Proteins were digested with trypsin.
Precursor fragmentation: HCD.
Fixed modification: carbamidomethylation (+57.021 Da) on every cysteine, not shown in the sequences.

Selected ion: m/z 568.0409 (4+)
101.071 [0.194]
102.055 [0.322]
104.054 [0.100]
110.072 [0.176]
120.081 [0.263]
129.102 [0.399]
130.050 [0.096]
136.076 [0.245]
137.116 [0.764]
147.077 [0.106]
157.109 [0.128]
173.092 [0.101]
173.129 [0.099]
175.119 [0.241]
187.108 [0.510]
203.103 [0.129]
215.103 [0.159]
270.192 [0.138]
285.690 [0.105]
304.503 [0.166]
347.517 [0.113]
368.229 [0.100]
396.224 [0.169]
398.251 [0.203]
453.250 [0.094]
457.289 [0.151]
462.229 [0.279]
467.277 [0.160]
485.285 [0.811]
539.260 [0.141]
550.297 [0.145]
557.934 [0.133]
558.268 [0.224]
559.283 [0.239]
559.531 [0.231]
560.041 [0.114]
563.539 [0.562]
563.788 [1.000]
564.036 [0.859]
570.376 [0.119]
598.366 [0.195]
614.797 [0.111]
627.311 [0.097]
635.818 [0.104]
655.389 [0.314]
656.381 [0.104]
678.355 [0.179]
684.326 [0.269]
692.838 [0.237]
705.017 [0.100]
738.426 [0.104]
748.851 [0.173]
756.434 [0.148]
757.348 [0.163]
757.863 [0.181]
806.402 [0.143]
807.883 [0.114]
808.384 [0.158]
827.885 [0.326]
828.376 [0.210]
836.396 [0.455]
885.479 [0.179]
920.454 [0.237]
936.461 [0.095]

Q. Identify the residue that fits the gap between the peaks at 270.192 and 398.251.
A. gap=128.059; residue=glutamine (Q); residue mass=128.059

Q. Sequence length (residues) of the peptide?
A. The peptide is 18 residues long.

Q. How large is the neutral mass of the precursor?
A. 2268.134 Da, obtained as 4 × (m/z − 1.00728).

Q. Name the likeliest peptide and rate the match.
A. RLQSIGTENTEENRRFYR, probability 0.99

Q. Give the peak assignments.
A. parent-NH3(4+) 563.788; parent-NH3(4+) 13C 564.036; b4 485.285; parent-H2O(4+) 563.539; y13(2+) 836.396; y13-NH3(2+) 827.885; imm E 102.055; b6 655.389; y10(3+) 462.229; y10-NH3(2+) 684.326; imm F 120.081; imm Y 136.076; y1 175.119; y10(2+) 692.838; y13(3+) 13C 558.268; b3 398.251; b5 598.366; imm Q 101.071; b8 885.479; y11-NH3(2+) 748.851; y6(3+) 304.503; b4-H2O 467.277; y12(2+) 13C 808.384; a4 457.289; b7 756.434; b2 270.192; y13(3+) 557.934; y1-H2O 157.109; a5 570.376; y12(2+) 807.883; y7(3+) 347.517; y9(2+) 635.818; b7-H2O 738.426; y17(3+) 705.017; y9-NH3(2+) 627.311; y15(2+) 936.461

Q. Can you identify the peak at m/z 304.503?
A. m/z 304.503, ion y6(3+), the last 6 residues (NRRFYR), charge 3+.